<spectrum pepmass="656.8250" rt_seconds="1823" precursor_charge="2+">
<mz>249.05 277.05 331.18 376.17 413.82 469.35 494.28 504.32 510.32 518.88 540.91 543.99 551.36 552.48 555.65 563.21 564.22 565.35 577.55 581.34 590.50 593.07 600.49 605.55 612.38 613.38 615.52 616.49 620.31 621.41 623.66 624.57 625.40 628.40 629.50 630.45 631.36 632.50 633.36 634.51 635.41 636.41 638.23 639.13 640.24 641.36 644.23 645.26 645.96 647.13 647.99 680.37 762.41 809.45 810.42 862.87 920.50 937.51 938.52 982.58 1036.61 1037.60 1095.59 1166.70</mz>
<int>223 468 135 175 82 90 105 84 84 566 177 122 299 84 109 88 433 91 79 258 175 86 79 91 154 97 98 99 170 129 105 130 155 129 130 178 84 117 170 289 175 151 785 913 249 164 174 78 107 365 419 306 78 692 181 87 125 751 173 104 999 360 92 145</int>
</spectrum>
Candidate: FEVQEEGYLAK
Estimated probability: 99%
Error: +0.6 ppm
Explained intensity: 47%
Backbone bonds with an ion: 9 of 10
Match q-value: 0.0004
Protein: Dihydrolipoyllysine-residue acetyltransferase component of pyruvate dehydrogenase complex, mitochondrial (DLAT, P10515)
Location: 264-274
Taxon: Homo sapiens
Stretches of unproven order: F1-E2
Matched peaks: 277.05 (b2), 331.18 (y3), 376.17 (b3), 469.35 (y8²⁺), 494.28 (y4), 504.32 (b4), 518.88 (y9²⁺), 551.36 (y5), 552.48 (y5 13C), 633.36 (b5), 647.99 (prec-H2O²⁺), 680.37 (y6), 762.41 (b6), 809.45 (y7), 810.42 (y7 13C), 920.50 (y8-NH3), 937.51 (y8), 938.52 (y8 13C), 982.58 (b8), 1036.61 (y9), 1037.60 (y9 13C), 1095.59 (b9), 1166.70 (b10)

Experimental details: Source organism: Homo sapiens. Conditions of this sample: strain: HEK293T; material: cells; treatment: bait: MALAT1-targeting guide RNA; method: CARPID proximity labelling, LC-MS/MS. Digested with trypsin. The fragment scans are low resolution (about ±0.5 m/z).